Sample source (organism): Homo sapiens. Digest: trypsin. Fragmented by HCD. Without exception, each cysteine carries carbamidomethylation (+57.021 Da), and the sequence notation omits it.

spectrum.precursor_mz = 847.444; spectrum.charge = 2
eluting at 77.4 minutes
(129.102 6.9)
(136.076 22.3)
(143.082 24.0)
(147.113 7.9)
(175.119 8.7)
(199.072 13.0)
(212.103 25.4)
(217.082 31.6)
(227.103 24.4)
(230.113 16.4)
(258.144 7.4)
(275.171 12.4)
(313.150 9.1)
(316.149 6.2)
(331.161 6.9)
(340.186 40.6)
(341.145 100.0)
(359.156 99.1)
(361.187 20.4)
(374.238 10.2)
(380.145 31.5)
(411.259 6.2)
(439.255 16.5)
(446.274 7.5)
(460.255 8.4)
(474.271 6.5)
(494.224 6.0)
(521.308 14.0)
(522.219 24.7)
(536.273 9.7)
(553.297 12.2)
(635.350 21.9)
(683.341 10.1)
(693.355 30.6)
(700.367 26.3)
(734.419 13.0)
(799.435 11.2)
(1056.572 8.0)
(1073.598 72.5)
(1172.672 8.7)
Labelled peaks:
147.11 y1 +K
275.17 y2 +Q
374.24 y3 +V
521.31 y4 +F
635.35 y5 +N
734.42 y6 +V
1073.60 y9 +PEI
1172.67 y10 +V
143.08 b1 +[Carbamyl]-V
230.11 b2 +S
359.16 b3 +E
522.22 b4 +Y
129.10 y1-H2O
258.14 y2-NH3
1056.57 y9-NH3
212.10 b2-H2O
341.15 b3-H2O
331.16 a3
494.22 a4
199.07 internal SE-H2O
217.08 internal SE
227.10 internal PE
340.19 internal PEI
361.19 internal VNF
380.15 internal SEY
439.26 internal VPEI
460.26 internal VNFV
474.27 internal IVNF
553.30 internal PEIVN
700.37 internal PEIVNF
136.08 Y immonium
Top candidate: [Carbamyl]-VSEYVPEIVNFVQK [confident]
Molecular formula: C78H120N18O24; Calculated mass: 1692.8723 Da; Bonds covered: 11 of 13; Protein: Cysteine--tRNA ligase, cytoplasmic (CARS1, P49589); Species: Homo sapiens; Neutral mass: 1692.873 Da; Stretches of unproven order: P6-I8